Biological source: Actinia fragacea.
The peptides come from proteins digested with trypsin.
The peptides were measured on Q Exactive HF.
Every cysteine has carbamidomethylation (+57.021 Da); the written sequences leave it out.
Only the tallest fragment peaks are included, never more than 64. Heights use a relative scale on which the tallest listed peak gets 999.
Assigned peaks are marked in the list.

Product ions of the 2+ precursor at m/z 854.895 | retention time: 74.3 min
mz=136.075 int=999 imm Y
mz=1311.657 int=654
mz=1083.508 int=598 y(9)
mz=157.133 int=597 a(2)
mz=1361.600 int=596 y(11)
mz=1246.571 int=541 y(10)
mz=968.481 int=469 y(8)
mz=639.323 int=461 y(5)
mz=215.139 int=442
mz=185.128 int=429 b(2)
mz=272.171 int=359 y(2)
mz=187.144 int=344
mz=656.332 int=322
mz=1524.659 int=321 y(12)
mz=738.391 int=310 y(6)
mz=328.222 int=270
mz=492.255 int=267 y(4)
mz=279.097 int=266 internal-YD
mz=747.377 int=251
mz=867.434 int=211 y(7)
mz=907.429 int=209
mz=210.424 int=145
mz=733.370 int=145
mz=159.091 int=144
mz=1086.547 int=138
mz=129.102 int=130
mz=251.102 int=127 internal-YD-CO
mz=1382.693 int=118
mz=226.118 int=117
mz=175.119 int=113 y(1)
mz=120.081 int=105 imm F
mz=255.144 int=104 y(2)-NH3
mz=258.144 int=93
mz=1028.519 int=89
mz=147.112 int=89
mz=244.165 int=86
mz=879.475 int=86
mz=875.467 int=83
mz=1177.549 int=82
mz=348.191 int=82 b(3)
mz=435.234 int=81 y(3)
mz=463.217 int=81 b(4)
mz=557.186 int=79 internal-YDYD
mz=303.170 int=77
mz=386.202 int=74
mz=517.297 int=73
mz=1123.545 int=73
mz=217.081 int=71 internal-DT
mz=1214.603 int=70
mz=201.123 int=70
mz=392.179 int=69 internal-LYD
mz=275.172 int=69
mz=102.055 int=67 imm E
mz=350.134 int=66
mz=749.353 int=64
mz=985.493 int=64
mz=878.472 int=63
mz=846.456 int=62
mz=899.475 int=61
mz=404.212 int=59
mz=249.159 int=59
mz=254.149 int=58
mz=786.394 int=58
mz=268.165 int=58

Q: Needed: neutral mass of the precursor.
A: M = (m/z − 1.00728) × 2 = 1707.775 Da.

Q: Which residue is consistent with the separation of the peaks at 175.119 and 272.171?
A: Between the peaks lies a gap of 97.052, matching proline (P), for which the residue mass is 97.053.

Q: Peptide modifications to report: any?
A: No, there is none to report.

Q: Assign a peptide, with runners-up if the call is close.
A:
1. ALYDYDTEVFGYPR	0.99
Apparently also in the isolation window: TILAPQTNFYETLAK, charge 2, m/z 855.46; its peaks: y(1) at 147.112, b(2) at 215.139, b(3) at 328.222, y(8) at 985.493, y(9) at 1086.547, y(10) at 1214.603, y(11) at 1311.657, y(12) at 1382.693